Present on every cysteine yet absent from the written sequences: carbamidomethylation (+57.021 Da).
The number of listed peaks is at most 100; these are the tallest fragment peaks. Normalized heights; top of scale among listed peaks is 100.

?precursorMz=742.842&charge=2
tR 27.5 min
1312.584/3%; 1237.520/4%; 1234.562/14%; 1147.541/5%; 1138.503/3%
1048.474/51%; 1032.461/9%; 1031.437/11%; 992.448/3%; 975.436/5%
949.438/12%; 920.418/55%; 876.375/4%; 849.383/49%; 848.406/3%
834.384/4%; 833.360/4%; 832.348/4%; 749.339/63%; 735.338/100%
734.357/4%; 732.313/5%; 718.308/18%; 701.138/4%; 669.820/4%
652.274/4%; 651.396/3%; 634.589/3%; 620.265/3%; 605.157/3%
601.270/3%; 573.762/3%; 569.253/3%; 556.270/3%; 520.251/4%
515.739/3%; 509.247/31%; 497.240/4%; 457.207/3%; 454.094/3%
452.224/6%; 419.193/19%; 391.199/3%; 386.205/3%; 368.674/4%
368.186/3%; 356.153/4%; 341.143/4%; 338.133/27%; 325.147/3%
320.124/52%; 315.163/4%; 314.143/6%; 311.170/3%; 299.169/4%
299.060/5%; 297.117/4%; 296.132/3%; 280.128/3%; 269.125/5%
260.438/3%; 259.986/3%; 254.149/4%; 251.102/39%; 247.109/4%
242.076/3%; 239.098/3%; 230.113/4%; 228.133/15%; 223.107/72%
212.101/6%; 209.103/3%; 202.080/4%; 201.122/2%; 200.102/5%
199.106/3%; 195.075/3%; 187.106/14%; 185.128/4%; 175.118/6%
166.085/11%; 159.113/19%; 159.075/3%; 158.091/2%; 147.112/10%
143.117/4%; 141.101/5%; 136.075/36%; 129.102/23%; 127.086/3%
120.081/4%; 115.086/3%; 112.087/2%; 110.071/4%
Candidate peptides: none found

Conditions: Taxon: Phaeodactylum tricornutum. The study follows the in vivo localisation of fluorescently tagged iron starvation induced proteins in the diatom Phaeodactylum tricornutum under different iron sources and iron status. A global proteomic analysis compared iron-deficient cells with iron-deficient cells exposed to the siderophore-analogue gallium-desferrichrome (Ga(III)-DFCH) to identify cellular responses to siderophores. Sample details: material: cells. Peptides were generated by digestion with trypsin. What were the spectra measured on? Q Exactive Plus.